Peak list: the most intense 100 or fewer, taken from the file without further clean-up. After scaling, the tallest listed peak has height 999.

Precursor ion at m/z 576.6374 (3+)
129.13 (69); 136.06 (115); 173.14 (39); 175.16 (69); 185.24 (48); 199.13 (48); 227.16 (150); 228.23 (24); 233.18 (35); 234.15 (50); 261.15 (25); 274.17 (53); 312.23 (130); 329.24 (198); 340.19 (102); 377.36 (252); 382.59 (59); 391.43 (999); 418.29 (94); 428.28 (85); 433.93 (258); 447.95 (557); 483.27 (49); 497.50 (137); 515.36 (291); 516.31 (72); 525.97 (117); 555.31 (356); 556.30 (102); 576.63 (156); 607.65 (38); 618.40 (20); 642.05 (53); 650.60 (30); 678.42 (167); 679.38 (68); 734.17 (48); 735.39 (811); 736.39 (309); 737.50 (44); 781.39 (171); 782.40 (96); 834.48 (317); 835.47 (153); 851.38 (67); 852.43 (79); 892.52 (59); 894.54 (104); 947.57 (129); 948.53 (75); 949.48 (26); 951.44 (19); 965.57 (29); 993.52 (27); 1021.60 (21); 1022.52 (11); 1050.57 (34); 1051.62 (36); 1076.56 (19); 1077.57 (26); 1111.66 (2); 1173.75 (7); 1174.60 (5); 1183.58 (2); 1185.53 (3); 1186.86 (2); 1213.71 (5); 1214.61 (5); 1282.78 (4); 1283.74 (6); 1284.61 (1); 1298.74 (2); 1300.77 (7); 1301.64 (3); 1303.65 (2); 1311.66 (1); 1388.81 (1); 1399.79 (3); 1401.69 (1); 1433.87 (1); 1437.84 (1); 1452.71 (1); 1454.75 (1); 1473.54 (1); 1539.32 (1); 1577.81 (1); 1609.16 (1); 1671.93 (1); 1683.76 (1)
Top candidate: NFRHPEIVGYSVPGR - 99%
PTMs: none | Elemental formula: C78H118N24O21 | Error: +0.0 ppm | Source protein: Dynamin-binding protein (DNMBP, Q6XZF7) | Protein's organism: Homo sapiens | Order not shown by the fragments: N1-F2, P13-G14
Peak assignments:
136.06: immonium Y
175.16: y1
234.15: a2
312.23: y3-NH3
329.24: y3
391.43: b6^2
418.29: b3
428.28: y4
447.95: b7^2
497.50: b8^2
515.36: y5
516.31: y5+i
525.97: b9^2
555.31: b4
556.30: b4+i
607.65: b10^2
642.05: b11-H2O^2
678.42: y6
679.38: y6+i
734.17: y13^2
735.39: y7
736.39: y7+i
781.39: b6
782.40: b6+i
834.48: y8
835.47: y8+i
894.54: b7
947.57: y9
948.53: y9+i
993.52: b8
1050.57: b9
1076.56: y10
1399.79: b12

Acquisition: In terms of species, the sample is from Homo sapiens. Sample conditions: strain: HEK; material: cell lysate; extract: GFP-Trap immunoprecipitation, on-bead trypsin/LysC digest; time: 2 days after transfection. Digestion: trypsin. MS instrument: Orbitrap Fusion | fragmentation: HCD. Fragment m/z values are accurate only to about 0.5.